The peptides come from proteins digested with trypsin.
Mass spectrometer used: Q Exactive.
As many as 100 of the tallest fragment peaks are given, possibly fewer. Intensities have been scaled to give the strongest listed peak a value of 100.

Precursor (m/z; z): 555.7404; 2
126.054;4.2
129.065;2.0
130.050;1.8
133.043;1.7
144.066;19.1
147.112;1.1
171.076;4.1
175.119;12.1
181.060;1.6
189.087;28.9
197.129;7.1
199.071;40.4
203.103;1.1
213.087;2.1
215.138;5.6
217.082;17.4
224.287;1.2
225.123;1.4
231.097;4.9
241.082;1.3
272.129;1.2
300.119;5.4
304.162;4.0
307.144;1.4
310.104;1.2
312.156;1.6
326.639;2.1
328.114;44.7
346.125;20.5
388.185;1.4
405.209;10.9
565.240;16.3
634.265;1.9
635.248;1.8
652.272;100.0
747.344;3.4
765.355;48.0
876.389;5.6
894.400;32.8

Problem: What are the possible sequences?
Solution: DTEISC(+57.02)TER [0.99]

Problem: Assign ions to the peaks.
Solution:
- 652.272: y5
- 765.355: y6
- 328.114: b3-18
- 199.071: b2-18
- 894.400: y7
- 189.087: a2
- 346.125: b3
- 217.082: b2
- 565.240: y4
- 175.119: y1
- 405.209: y3
- 876.389: y7-18
- 231.097: int TE
- 304.162: y2
- 747.344: y6-18
- 213.087: int TE-18
- 326.639: y5^2
- 634.265: y5-18
- 635.248: y5-17
- 133.043: Imm-C(cam)
- 388.185: y3-17
- 203.103: int TE-28

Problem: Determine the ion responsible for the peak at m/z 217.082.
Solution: m/z 217.082 is identified as b2, representing the first 2 residues (DT), charge 1+.

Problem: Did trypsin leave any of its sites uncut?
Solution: There are none.

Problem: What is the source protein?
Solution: Epithelial cell adhesion molecule (A0A8C0SCE1), residues 356 to 364; the same sequence is also encoded elsewhere (other genes: 1).